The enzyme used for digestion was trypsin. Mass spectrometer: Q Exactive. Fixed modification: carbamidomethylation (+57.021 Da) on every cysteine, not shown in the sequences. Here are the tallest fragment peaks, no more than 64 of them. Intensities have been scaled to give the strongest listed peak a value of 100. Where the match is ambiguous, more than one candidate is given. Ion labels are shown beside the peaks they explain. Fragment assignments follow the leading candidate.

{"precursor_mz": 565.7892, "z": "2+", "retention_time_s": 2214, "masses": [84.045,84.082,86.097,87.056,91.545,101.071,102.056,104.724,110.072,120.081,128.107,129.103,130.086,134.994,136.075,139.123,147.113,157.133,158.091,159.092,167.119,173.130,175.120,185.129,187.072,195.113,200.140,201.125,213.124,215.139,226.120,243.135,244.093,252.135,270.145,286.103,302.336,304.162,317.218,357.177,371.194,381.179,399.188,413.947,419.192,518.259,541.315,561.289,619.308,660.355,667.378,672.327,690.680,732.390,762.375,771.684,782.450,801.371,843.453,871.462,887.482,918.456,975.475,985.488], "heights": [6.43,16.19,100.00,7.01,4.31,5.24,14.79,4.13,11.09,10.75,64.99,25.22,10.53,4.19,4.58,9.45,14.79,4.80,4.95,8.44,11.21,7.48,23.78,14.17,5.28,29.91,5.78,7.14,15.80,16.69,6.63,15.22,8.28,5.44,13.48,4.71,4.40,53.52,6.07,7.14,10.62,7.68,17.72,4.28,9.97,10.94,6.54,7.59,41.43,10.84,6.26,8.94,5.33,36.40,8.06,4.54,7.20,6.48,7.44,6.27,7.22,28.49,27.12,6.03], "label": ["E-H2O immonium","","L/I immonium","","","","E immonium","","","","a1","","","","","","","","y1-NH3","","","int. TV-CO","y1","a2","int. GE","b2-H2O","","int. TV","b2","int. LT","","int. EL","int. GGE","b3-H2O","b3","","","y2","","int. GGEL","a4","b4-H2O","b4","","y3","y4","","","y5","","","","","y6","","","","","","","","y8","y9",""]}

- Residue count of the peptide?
  A total of 10 residues.

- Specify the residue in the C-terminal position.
  That is arginine (R).

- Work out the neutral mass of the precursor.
  1129.564 Da. Working: subtract the proton mass 1.00728 from the m/z, then multiply by 2.

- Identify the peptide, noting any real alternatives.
  (ac)-LGGELTVDER, probability 85%